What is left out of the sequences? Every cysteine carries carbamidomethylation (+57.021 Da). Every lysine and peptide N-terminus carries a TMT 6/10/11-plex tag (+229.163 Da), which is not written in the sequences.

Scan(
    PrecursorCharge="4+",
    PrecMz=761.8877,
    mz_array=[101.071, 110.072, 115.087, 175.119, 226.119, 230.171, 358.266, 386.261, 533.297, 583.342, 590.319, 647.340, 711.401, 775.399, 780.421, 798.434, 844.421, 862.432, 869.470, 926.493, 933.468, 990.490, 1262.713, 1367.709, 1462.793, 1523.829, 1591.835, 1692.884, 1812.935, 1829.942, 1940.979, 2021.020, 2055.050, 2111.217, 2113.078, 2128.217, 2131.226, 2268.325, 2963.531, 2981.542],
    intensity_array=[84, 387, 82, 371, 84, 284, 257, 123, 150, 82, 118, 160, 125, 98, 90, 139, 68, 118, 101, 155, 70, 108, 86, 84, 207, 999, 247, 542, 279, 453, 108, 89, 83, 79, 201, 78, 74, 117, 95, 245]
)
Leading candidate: GVM[+15.9949]GGQSAGPQHTEAETIQKLCDR - 99%
Mass error: -0.1 ppm
Intensity explained: 66%
Bond coverage: 14 of 23
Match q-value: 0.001
Protein match: General vesicular transport factor p115 (USO1, O60763)
Observed mass: 3043.522 Da
Assignments:
175.119,y1 +R
1262.713,y8
1462.793,y10 +AE
1591.835,y11 +E
1692.884,y12 +T
1829.942,y13 +H
2055.050,y15 +PQ
386.261,b2 +GV
533.297,b3 +M[+15.9949]
590.319,b4 +G
647.340,b5 +G
775.399,b6 +Q
862.432,b7 +S
933.468,b8 +A
990.490,b9 +G
1940.979,y14-NH3
583.342,b5-CH4SO
711.401,b6-CH4SO
798.434,b7-CH4SO
844.421,b7-H2O
869.470,b8-CH4SO
926.493,b9-CH4SO
358.266,a2
226.119,int. PQ
101.071,imm Q
110.072,imm H
230.171,tag ion

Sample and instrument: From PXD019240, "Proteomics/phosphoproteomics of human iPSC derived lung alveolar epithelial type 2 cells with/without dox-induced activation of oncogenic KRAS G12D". The analysed material came from Homo sapiens. The sample: strain: iPSC line with NKX2-1 GFP and SFTPC tdTomato reporters; material: iPSC-derived alveolar epithelial type 2 cells; genotype: doxycycline-inducible KRAS G12D in AAVS1; extract: whole proteome; tmt mix: doxycycline vs vehicle. The sample was digested using trypsin. MS used: Q Exactive HF-X. Where isotope peaks gave a fragment's charge, it was converted to its singly charged m/z.